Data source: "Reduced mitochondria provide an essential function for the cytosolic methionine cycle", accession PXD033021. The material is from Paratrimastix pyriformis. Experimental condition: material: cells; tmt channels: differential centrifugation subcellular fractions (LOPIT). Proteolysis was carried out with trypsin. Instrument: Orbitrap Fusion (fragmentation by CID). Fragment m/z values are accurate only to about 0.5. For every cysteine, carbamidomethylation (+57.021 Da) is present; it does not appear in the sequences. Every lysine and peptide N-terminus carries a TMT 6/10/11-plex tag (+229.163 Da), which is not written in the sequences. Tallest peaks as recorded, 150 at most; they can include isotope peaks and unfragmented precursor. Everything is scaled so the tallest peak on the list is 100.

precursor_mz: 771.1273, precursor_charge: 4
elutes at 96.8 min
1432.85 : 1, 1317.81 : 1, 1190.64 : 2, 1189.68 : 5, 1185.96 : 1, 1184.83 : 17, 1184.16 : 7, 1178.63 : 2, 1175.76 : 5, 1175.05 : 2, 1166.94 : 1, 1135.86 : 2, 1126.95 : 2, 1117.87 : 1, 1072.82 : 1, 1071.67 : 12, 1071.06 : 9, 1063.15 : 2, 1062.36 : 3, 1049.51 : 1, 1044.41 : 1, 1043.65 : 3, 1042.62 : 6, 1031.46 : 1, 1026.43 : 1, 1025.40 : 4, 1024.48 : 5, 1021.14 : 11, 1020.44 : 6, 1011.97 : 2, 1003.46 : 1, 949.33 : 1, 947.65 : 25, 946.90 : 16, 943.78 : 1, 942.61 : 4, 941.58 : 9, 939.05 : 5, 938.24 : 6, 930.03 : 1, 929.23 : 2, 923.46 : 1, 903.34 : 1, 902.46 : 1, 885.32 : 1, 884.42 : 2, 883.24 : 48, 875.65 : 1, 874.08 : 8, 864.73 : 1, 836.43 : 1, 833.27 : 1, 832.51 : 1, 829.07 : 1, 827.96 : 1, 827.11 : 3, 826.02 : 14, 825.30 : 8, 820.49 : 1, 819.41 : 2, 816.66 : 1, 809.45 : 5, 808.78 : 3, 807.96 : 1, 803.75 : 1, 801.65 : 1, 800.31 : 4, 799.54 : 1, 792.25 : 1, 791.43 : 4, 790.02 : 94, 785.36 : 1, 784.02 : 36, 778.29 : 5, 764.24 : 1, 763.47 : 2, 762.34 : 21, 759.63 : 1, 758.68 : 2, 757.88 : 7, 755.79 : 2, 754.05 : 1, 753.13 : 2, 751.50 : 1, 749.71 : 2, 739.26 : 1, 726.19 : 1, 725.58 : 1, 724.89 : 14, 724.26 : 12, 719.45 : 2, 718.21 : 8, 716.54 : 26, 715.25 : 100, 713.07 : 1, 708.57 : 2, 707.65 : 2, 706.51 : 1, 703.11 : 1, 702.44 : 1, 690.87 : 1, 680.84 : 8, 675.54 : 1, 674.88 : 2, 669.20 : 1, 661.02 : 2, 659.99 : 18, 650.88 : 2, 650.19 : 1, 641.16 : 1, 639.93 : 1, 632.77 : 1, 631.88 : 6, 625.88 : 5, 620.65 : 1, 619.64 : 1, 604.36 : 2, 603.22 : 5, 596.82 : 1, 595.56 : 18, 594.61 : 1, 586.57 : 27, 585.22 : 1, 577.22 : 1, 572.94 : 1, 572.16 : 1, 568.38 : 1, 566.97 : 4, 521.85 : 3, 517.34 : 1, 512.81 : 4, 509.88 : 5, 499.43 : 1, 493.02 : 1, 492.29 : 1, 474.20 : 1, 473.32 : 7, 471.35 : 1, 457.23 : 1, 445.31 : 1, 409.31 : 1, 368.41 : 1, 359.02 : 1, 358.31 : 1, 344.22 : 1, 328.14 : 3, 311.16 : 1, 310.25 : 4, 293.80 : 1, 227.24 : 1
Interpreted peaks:
- 509.88: y(8)(2+)
- 566.97: y(9)(2+) +N
- 659.99: y(11)(2+) +EG
- 724.26: y(12)(2+) +E
- 825.30: y(14)(2+) +TT
- 883.24: y(15)(2+) +D
- 1071.06: y(18)(2+) +TFQ
- 1135.86: y(19)(2+) +E
- 1184.16: y(20)(2+) +P
- 790.02: y(20)(3+)
- 473.32: b(2) +NE
- 715.25: b(4) +LE
- 941.58: b(6) +PE
- 1042.62: b(7) +T
- 784.02: y(20)-H2O(3+)
- 595.56: y(10)(2+) or b(8)(2+)
- 946.90: y(16)(2+) or b(14)(2+)
- 474.20: b(2) M+1
- 942.61: b(6) M+1
- 1043.65: b(7) M+1
Candidate: NELEPETFQDTTEEGNPWGIRPHR (prob. 0.99)
Modifications: only the fixed ones | Chemical formula: C131[13C]4H202N37[15N]O45 | Precursor error: +0.3 ppm | Explained intensity: 50% | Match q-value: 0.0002 | Residues whose order the peaks leave open: N1-E2, L3-E4, F8-Q9, E14-G15, P17-R24